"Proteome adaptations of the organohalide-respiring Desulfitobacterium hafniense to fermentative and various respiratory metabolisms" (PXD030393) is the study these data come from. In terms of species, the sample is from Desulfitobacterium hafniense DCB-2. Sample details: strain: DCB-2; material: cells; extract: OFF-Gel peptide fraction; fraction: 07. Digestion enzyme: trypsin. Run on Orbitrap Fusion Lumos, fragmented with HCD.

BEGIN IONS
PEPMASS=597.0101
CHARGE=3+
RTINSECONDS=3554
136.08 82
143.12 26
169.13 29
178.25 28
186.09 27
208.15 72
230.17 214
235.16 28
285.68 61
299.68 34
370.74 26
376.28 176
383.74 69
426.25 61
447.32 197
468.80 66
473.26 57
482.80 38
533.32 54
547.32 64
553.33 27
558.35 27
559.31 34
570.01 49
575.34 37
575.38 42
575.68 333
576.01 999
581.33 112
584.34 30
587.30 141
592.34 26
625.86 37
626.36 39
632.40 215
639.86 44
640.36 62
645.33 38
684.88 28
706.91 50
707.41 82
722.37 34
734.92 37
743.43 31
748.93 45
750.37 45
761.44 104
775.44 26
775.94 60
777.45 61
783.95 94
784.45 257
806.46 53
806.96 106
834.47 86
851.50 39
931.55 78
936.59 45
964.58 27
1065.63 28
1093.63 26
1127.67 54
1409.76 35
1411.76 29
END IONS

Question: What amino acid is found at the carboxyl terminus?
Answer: K, that is, lysine.

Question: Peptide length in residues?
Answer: The peptide is 12 residues long.

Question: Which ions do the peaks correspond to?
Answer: y1 +K[TMT6plex] 376.28 | y2 +A 447.32 | y3 +Q 575.38 | y4 +G 632.40 | y5 +E 761.44 | y7 +GL 931.55 | y9 +PV 1127.67 | y11^2+ +RE 706.91 | y3-NH3 558.35 | y5-H2O 743.43 | b3-NH3 645.33 | b6-CH4SO 851.50 | b7-CH4SO 964.58 | b8-CH4SO 1093.63 | precursor-CH4SO^3+ 575.68 | tag ion 230.17 | y11^2+ isotope 707.41

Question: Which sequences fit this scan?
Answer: [TMT6plex]-M[Oxidation]REPVGLEGQAK[TMT6plex] [0.99]